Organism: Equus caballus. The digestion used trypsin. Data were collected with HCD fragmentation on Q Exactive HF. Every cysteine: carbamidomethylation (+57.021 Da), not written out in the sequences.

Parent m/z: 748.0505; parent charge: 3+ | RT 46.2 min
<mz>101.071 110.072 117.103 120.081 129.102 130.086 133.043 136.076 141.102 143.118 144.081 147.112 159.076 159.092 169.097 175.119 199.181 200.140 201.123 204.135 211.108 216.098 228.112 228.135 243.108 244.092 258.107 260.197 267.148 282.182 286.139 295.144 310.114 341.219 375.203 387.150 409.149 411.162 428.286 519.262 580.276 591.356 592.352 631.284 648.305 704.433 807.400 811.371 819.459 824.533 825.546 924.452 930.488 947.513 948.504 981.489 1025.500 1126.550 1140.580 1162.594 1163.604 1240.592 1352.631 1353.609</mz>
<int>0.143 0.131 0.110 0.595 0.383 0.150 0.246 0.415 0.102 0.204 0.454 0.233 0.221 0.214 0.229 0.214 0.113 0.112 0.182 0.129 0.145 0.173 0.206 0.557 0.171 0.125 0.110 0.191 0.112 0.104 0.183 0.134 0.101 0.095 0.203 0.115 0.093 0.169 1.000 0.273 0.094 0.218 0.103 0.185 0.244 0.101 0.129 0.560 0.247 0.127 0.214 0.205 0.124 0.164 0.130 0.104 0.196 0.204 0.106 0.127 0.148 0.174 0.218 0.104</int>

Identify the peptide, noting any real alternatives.
  VQFFLGDLCSQQDLYPALK, strong, 90%

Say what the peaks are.
y4 428.286
F immonium 120.081
b2 228.135
Y immonium 136.076
y1-H2O 129.102
y7 819.459
C(cam) immonium 133.043
y1 147.112
y5 591.356
b3 375.203
y2 260.197
internal-LGD 286.139
y8 947.513
y1-NH3 130.086
y10 isotope 1163.604
b2-NH3 211.108
Q immonium 101.071
b7 807.400
y10 1162.594
y8-NH3 930.488
a2 200.140
internal-PAL 282.182
y6 704.433

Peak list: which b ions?
b2, b3 and b7.

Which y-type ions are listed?
y1, y2, y4, y5, y6, y7, y8 and y10.

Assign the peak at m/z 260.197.
At m/z 260.197: y2, corresponding to the last 2 residues (LK), charge 1+.

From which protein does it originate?
Sterol-4-alpha-carboxylate 3-dehydrogenase, decarboxylating (NSDHL, F6V9H5), residues 78 to 96; the same sequence is also encoded elsewhere (other genes: 1).